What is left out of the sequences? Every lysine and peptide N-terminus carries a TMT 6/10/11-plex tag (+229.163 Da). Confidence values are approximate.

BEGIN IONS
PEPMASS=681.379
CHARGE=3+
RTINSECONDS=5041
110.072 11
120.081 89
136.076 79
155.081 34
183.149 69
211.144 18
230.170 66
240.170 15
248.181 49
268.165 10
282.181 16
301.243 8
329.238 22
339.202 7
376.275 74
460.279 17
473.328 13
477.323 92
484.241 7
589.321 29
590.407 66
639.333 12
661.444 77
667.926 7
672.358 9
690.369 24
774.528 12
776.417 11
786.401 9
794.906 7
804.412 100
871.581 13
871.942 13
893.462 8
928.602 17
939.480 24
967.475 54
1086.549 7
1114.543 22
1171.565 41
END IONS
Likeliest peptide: VMETNYFGPIALTK (0.99)
PTMs: only the fixed ones
Chemical formula: C89[13C]8H154N18[15N]2O25S
Cleavages seen: 13 of 13
Protein: Dehydrogenase/reductase SDR family member 7B (DHRS7B, A0A9L0SWW1)
Residues: 265-278
Observed mass: 2041.115 Da
Interpreted peaks: 120.081 = imm. F | 136.076 = imm. Y | 155.081 = int(GP) | 183.149 = int(PI-CO) | 211.144 = int(PI) | 230.170 = intact tag | 268.165 = int(GPI) | 282.181 = int(PIA) | 301.243 = a1 | 329.238 = b1 | 339.202 = int(GPIA) | 376.275 = y1 | 460.279 = b2 | 477.323 = y2 | 589.321 = b3 | 590.407 = y3 | 661.444 = y4 | 672.358 = b4-H2O | 690.369 = b4 | 774.528 = y5 | 776.417 = a5 | 786.401 = b5-H2O | 804.412 = b5 | 871.581 = y6 | 928.602 = y7 | 939.480 = a6 | 967.475 = b6 | 1086.549 = a7 | 1114.543 = b7 | 1171.565 = b8

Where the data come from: Sample origin: Equus caballus. Digested with trypsin. Instrument used: Q Exactive HF.